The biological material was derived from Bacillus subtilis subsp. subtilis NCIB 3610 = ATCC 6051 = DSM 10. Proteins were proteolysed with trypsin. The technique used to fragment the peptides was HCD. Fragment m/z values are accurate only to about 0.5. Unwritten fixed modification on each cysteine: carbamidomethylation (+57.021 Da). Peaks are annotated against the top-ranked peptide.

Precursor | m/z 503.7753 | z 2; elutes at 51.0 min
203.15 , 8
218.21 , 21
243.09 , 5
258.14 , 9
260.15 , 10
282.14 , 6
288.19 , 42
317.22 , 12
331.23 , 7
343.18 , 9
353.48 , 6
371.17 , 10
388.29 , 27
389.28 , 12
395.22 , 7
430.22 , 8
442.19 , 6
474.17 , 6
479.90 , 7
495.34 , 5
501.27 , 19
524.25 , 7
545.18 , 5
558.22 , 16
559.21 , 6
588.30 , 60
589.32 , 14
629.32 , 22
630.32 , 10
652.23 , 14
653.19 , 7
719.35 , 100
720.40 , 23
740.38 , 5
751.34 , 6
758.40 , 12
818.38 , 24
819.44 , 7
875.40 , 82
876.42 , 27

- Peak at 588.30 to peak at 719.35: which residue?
  Subtraction gives 131.05, which matches the residue mass of methionine (M) (131.04).

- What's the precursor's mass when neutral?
  It is 1005.536 Da, since (m/z − 1.00728) × 2 gives that value.

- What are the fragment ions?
  * 218.21 = y2 +AK
* 331.23 = y3 +I
* 388.29 = y4 +G
* 501.27 = y5 +L
* 588.30 = y6 +S
* 719.35 = y7 +M
* 818.38 = y8 +V
* 875.40 = y9 +G
* 288.19 = b3 +MGV
* 371.17 = y4-NH3
* 260.15 = a3
* 589.32 = y6 13C
* 720.40 = y7 13C
* 819.44 = y8 13C
* 876.42 = y9 13C

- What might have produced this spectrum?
  1. MGVMSLGIAK, confident

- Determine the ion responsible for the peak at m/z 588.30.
  The peak at m/z 588.30 comes from y6, that is, the last 6 residues (SLGIAK), charge 1+.